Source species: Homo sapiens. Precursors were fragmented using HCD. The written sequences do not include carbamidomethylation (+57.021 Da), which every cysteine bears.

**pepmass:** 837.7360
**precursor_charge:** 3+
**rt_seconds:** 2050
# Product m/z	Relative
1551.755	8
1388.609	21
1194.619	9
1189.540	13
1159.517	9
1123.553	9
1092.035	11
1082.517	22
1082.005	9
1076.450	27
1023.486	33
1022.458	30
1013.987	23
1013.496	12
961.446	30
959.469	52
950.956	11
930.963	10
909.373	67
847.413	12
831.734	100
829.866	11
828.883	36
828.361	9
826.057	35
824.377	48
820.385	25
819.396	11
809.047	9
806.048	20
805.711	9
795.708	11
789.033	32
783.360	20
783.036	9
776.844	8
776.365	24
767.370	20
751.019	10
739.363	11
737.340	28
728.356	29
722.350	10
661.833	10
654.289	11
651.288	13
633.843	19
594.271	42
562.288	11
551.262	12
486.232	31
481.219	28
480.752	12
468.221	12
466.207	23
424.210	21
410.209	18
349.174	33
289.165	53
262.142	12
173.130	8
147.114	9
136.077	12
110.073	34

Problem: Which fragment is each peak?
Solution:
mz,ion
147.11,y1 +K
262.14,y2 +D
349.17,y3 +S
486.23,y4 +H
737.34,y7 +GGH
824.38,y8 +S
961.45,y9 +H
481.22,y9++
1076.45,y10 +D
1189.54,y11 +L
776.37,y14++ +YAQ
930.96,y17++ +PVI
959.47,y18++ +G
1023.49,y19++ +Q
1092.04,y20++ +H
466.21,b5
594.27,b6 +Q
651.29,b7 +G
847.41,b9 +PV
424.21,b9++
480.75,b10++ +I
1123.55,b11 +Y
562.29,b11++
1194.62,b12 +A
661.83,b13++ +Q
1013.50,b20++
1082.01,b21++ +H
468.22,y4-H2O
950.96,y18-NH3++
767.37,b15-NH3++
831.73,precursor-H2O+++
110.07,immonium H
136.08,immonium Y

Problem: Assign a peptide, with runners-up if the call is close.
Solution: {"PSGSHQGPVIYAQLDHSGGHHSDK": "confident, 99%"}